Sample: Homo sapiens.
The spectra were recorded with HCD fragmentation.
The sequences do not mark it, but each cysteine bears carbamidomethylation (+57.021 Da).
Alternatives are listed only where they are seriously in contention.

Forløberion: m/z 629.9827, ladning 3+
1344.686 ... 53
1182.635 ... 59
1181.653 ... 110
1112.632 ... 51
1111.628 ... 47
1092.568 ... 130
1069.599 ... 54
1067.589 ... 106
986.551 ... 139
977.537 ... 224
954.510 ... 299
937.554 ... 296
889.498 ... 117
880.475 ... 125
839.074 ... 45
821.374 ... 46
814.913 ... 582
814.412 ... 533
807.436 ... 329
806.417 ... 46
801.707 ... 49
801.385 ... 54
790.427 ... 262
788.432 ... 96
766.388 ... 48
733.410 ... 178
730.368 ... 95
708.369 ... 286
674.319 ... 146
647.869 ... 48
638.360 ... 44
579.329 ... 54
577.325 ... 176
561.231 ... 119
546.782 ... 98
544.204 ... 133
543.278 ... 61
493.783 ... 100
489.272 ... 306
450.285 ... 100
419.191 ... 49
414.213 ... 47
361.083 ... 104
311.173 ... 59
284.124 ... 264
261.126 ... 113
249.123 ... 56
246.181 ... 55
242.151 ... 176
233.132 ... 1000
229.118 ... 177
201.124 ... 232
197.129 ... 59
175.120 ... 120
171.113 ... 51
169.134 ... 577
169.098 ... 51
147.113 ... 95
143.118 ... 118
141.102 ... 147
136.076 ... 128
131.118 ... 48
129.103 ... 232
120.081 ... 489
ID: M[+15.9949]LPADYNLFVEEFRK
Assignment confidence: 99%
Mods: oxidation on M1; Molecular formula: C87H130N20O25S; Monoisotopic mass: 1886.9237 Da; Mass error: +1.4 ppm; Matched intensity: 54%; From protein: Polyglutamylase complex subunit TTLL1 (TTLL1, O95922); Protein positions: 115-129; Observed mass: 1886.926 Da; Order not fixed by the main ion series: M1-L2, P3-A4, F13-R14
Marked peaks:
* 233.132 = a2
* 814.913 = y13++ iso1
* 814.412 = y13++
* 120.081 = imm. F
* 807.436 = y6
* 489.272 = LFVE internal
* 954.510 = y7
* 708.369 = y5
* 284.124 = PAD internal
* 129.103 = y1-H2O
* 674.319 = PADYNL internal
* 136.076 = imm. Y
* 561.231 = PADYN internal
* 261.126 = b2
* 1181.653 = y9
* 1067.589 = y8
* 450.285 = y3
* 147.113 = y1
* 730.368 = y11++
* 543.278 = y13+++
* 197.129 = b2-CH4SO
* 579.329 = y4
* 1344.686 = y10